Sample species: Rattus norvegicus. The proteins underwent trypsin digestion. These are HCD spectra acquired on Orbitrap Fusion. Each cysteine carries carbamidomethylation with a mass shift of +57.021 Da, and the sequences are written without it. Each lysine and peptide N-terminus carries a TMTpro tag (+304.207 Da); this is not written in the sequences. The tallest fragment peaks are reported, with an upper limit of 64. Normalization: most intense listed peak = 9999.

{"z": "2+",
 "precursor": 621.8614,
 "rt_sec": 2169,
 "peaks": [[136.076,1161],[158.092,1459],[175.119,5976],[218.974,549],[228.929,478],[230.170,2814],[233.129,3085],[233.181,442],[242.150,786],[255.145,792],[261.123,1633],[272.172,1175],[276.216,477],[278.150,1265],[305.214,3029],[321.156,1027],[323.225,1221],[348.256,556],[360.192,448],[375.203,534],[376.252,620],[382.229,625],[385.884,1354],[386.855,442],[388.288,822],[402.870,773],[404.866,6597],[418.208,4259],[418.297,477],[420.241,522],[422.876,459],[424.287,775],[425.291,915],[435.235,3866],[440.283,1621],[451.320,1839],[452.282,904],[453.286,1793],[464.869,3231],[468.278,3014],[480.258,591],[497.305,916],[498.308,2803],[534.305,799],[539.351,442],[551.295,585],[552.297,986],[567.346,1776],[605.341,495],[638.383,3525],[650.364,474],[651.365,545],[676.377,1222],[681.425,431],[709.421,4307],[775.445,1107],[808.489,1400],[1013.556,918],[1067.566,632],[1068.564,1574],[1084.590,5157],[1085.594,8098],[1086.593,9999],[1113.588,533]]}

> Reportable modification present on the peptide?
No modification to report.

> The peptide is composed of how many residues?
8 residues long.

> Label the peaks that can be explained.
y1 +R at 175.12, y3 +PY at 435.24, y4 +V at 534.31, y5 +A at 605.34, y6 +A at 676.38, y7 +V at 775.45, b1 +Y at 468.28, b2 +V at 567.35, b3 +A at 638.38, b4 +A at 709.42, b5 +V at 808.49, y1-NH3 at 158.09, y2-NH3 at 321.16, y3-NH3 at 418.21, a1 at 440.28, a2 at 539.35, a4 at 681.43, int. VAA at 242.15, int. VPY at 360.19, imm. Y at 136.08, whole tag at 305.21

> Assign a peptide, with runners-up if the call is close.
1. YVAAVPYR (secure)

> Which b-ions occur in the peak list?
b1, b2, b3, b4 and b5.

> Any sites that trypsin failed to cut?
Missed cleavages: none.

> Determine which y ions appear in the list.
y1, y3, y4, y5, y6 and y7.